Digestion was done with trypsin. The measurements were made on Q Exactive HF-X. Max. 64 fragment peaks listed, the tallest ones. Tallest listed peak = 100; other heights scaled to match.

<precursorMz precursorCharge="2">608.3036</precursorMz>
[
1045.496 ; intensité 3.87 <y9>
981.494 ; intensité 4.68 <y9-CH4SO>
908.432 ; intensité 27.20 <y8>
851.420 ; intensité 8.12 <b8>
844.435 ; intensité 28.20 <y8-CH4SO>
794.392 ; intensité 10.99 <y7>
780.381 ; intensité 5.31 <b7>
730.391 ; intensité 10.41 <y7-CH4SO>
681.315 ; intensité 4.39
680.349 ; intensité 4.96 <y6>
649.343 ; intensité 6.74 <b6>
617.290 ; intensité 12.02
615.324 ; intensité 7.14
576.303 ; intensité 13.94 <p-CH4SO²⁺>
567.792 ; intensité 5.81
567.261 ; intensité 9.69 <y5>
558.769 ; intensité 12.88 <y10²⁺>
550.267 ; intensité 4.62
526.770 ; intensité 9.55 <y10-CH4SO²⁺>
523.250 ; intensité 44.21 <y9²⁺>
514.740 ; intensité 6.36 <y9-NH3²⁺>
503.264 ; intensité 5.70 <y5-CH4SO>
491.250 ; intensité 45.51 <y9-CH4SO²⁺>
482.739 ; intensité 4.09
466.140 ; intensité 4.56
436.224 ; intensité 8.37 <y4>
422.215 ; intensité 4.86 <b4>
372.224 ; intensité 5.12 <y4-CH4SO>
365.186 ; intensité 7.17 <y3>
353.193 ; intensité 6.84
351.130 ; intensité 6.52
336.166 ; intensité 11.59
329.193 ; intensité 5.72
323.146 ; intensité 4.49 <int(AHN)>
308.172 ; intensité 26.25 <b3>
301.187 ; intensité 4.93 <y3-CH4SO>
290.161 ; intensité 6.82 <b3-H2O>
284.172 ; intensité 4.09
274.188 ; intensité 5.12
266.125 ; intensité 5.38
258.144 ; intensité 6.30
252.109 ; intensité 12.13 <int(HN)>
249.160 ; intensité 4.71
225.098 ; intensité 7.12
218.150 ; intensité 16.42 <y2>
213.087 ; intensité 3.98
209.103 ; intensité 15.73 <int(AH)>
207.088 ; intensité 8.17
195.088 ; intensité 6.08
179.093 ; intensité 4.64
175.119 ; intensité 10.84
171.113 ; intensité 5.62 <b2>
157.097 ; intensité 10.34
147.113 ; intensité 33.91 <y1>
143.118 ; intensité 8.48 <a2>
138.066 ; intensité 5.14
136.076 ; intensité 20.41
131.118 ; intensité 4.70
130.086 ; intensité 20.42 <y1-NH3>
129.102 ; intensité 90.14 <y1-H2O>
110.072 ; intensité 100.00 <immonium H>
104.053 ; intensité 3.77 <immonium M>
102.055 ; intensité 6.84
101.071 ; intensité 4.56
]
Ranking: {"VAHNNLMAM(+15.99)AK": 0.99}
Elemental formula: C50H86N16O15S2
Precursor mass error: +2.2 ppm
Matched intensity: 77%
Cleavages seen: 10 of 10
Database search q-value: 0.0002